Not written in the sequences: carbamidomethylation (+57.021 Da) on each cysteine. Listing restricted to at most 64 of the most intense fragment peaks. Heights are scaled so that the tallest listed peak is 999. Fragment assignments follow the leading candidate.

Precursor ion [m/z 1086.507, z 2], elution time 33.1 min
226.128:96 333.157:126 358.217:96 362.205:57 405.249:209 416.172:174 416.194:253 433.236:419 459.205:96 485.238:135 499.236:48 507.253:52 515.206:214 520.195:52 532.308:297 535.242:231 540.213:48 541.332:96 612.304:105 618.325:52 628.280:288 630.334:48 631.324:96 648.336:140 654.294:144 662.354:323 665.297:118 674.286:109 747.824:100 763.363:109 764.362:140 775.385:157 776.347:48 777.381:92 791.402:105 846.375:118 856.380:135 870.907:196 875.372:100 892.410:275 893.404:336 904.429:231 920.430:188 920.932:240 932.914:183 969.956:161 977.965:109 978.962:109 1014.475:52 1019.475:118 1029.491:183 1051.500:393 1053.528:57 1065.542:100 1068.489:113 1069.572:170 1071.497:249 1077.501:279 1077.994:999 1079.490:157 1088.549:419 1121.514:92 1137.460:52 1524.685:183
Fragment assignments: y(3) at 362.205 | y(4) at 433.236 | y(5) at 532.308 | y(7) at 775.385 | y(8) at 904.429 | y(9) at 1051.500 | y(13) at 1524.685 | y(16)²⁺ at 920.430 | b(3) at 333.157 | b(5) at 535.242 | b(6) at 648.336 | b(7) at 763.363 | b(8) at 892.410 | b(10) at 1121.514 | b(4)-H2O at 416.194 | b(6)-H2O at 630.334 | b(8)-NH3 at 875.372 | a(5) at 507.253 | p-H2O²⁺ at 1077.501 | p-NH3²⁺ at 1077.994 | TLDE internal at 459.205 | y(16)²⁺ M+1 at 920.932
Putative peptide: FANTTLDETQFENEVASQK, 99%
Chemical formula: C93H142N24O36
Theoretical neutral mass: 2171.0019 Da
Cleavages seen: 11 of 18
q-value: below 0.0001
Order not fixed by the main ion series: F1-N3, T9-Q10, N13-E14, S17-K19

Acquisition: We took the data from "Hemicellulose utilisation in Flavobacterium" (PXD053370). The sample comes from Flavobacterium sp. F52. Sample details: strain: DSM2064 (UW101); material: whole cells; medium: minimal A medium with xyloglucan. The proteins were cleaved with trypsin. MS instrument: Orbitrap Fusion.